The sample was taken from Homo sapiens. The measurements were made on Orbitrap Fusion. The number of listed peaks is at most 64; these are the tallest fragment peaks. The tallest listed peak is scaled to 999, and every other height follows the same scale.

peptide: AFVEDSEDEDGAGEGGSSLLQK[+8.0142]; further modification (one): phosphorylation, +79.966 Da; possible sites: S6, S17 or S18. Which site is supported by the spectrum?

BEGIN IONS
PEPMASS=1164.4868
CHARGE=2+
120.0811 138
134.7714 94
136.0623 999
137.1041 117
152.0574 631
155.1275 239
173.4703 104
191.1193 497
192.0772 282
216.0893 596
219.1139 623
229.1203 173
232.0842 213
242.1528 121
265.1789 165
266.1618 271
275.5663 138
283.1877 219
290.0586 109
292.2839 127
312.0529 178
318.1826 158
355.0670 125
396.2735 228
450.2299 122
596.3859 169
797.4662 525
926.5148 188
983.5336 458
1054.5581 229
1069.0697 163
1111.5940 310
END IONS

The site is S6: AFVEDS[+79.9663]EDEDGAGEGGSSLLQK[+8.0142]. The modification must be on S6, not on S17, to fit y(8) at 797.4662, y(10) at 983.5336 and y(12) at 1111.5940. The signal assigned to y(8) at 797.4662, y(10) at 983.5336 and y(12) at 1111.5940 is compatible with S6 and not with S18.

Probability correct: 99%
Fragment annotation: 219.1139 is b(2) | 797.4662 is y(8) | 191.1193 is a(2) | 983.5336 is y(10) | 1111.5940 is y(12) | 266.1618 is y(2)-NH3 | 155.1275 is y(1) | 1054.5581 is y(11) | 396.2735 is y(3) | 283.1877 is y(2) | 926.5148 is y(9) | 229.1203 is internal VE | 596.3859 is y(5) | 265.1789 is y(2)-H2O | 318.1826 is b(3) | 120.0811 is F immonium | 242.1528 is internal LQ